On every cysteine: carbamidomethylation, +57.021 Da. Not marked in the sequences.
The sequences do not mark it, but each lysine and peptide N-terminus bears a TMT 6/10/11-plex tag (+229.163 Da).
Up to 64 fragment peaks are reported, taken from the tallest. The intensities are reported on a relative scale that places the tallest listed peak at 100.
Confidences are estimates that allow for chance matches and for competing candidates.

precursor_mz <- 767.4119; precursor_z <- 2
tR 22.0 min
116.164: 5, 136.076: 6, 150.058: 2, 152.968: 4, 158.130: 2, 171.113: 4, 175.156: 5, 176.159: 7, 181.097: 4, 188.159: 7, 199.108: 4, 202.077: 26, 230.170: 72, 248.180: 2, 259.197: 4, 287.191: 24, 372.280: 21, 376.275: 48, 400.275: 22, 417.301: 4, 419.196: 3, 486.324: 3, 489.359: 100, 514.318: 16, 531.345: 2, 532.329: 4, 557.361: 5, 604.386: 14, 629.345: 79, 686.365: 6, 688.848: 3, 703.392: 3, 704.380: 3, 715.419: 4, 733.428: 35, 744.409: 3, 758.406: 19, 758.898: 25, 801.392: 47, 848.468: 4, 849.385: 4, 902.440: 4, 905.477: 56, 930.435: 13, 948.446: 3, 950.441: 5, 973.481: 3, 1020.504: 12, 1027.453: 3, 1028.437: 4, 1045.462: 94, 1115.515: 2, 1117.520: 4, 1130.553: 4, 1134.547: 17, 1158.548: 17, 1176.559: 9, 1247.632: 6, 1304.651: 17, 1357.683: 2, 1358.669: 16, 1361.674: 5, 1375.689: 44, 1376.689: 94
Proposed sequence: GINDGDEDIK
Assignment confidence: 99%
PTMs: only the fixed ones; Molecular formula: C59[13C]8H110N14[15N]2O24; Calculated monoisotopic mass: 1532.8088 Da; Precursor mass error: +0.3 ppm; Bond coverage: 9 of 9; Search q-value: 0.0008; Observed mass: 1532.809 Da
Peak labels: cleaved tag (230.170) | a1 (259.197) | b1 (287.191) | a2 (372.280) | y1 (376.275) | b2 (400.275) | a3 (486.324) | y2 (489.359) | b3 (514.318) | y3 (604.386) | b4 (629.345) | b5 (686.365) | y4-H2O (715.419) | y4 (733.428) | precursor-H2O²⁺ (758.406) | precursor-NH3²⁺ (758.898) | b6 (801.392) | a7 (902.440) | y6 (905.477) | b7 (930.435) | y7 (1020.504) | b8-H2O (1027.453) | b8-NH3 (1028.437) | b8 (1045.462) | y8-NH3 (1117.520) | a9 (1130.553) | y8 (1134.547) | b9 (1158.548) | y9 (1247.632)

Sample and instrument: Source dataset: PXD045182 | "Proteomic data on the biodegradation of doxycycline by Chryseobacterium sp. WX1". Organism: Chryseobacterium sp. P567. Sample conditions: strain: WX1; material: cells; time: 24 h; medium: doxycycline degradation medium. Enzyme used for proteolysis: trypsin. Data were collected with HCD fragmentation on Orbitrap Exploris 480.